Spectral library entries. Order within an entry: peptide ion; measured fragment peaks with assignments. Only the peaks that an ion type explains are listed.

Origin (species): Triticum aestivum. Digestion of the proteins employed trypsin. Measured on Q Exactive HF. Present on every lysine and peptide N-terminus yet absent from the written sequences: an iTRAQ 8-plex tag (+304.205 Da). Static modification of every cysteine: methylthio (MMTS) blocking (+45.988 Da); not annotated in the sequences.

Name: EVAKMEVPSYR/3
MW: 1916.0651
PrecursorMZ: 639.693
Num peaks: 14
136.08 43 Y immonium
158.09 19 y1-NH3
175.12 100 y1
305.21 24 intact tag
434.25 73 b1
505.24 31 y4-NH3
522.27 59 y4
533.32 26 b2
604.36 29 b3
621.33 54 y5
648.87 33 b6(2+)
692.88 18 y9(2+)
750.38 24 y6
881.42 37 y7
Assignment confidence: almost certain

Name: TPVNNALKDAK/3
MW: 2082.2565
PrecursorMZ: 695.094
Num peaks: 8
305.21 33 intact tag
406.26 100 b1
451.31 38 y1
522.35 54 y2
637.38 32 y3
689.08 46 precursor-H2O(3+)
839.51 97 y10(2+)
901.50 21 b6
Assignment confidence: almost certain

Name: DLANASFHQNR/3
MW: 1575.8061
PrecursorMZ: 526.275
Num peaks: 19
110.07 65 H immonium
112.09 9 R-NH3 immonium
158.09 9 y1-NH3
175.12 35 y1
186.09 9 internal AN
277.64 23 y4(2+)
289.16 11 y2
417.22 33 y3
420.23 100 b1
505.33 12 a2
533.32 62 b2
554.28 48 y4
604.36 46 b3
701.34 29 y5
718.40 39 b4
788.38 40 y6
859.41 16 y7
876.46 8 b6
973.46 15 y8
Assignment confidence: almost certain